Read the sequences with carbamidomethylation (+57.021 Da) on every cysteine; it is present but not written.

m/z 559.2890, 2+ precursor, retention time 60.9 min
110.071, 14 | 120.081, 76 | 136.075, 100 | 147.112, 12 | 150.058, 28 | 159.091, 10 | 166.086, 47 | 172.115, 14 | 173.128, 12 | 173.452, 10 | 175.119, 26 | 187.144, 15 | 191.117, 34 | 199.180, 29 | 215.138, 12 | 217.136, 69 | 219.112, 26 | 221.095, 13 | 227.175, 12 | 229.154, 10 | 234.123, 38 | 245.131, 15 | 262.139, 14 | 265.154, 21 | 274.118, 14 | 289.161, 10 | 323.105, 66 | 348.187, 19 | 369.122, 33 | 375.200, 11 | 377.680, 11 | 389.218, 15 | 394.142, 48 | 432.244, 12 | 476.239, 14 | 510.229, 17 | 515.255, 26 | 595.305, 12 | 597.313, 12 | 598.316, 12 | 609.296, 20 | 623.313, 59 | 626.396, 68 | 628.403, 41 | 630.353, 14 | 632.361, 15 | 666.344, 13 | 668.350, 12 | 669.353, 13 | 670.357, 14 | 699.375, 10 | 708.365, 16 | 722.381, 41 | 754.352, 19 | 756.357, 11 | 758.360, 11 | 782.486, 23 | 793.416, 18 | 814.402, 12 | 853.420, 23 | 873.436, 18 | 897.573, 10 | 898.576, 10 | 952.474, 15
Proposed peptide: MLDASHVVVF
Confidence: 50%
Alternatives: something unlisted [50%]
Fragment annotation:
110.071  imm(H)
120.081  imm(F)
166.086  y1
217.136  a2
245.131  b2
265.154  y2
377.680  b7++
754.352  b7
853.420  b8
873.436  y8

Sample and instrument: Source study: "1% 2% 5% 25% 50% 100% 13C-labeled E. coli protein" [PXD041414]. Species sampled: Escherichia coli. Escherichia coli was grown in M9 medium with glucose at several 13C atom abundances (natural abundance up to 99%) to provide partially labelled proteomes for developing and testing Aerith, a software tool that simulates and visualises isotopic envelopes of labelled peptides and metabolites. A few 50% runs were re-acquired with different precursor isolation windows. Digestion of the proteins employed trypsin. These are HCD spectra acquired on Orbitrap Fusion.